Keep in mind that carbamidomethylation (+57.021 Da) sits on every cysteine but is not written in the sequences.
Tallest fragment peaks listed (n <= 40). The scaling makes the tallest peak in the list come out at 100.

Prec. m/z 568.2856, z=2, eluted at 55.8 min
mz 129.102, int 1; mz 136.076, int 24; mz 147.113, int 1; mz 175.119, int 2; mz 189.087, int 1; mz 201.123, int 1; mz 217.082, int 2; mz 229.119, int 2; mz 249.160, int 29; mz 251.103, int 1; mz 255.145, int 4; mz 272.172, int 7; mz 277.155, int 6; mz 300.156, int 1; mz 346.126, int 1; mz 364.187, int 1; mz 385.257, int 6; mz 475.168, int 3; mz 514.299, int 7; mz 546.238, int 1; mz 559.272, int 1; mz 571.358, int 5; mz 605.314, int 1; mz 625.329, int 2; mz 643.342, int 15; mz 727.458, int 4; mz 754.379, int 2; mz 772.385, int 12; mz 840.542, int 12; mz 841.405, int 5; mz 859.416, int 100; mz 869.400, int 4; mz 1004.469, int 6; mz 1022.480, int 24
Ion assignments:
175.12 → y1 +R
272.17 → y2 +P
385.26 → y3 +L
514.30 → y4 +E
643.34 → y5 +E
772.39 → y6 +E
859.42 → y7 +S
1022.48 → y8 +Y
277.16 → b2 +LY
364.19 → b3 +S
255.15 → y2-NH3
625.33 → y5-H2O
754.38 → y6-H2O
841.41 → y7-H2O
1004.47 → y8-H2O
249.16 → a2
189.09 → int. SE-CO
217.08 → int. SE
251.10 → int. YS
346.13 → int. SEE
475.17 → int. SEEE
136.08 → immonium Y
Candidates:
* LYSEEELPR (confidence 0.99)
Formula: C50H78N12O18 | Calculated monoisotopic mass: 1134.5557 Da | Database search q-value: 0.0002 | From protein: CFA20 domain-containing protein (g.34570, A0A1B6FGM5) | Stretches of unproven order: none

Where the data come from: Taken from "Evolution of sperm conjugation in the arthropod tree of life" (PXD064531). Experimental condition: organism: Cuerna striata; material: spermatostyles (pooled from several males); extract: SDS-PAGE gel slice, in-gel tryptic digest; fraction: gel slice 3. The enzyme used for digestion was trypsin. Measurements were performed with Orbitrap Fusion Lumos as the instrument.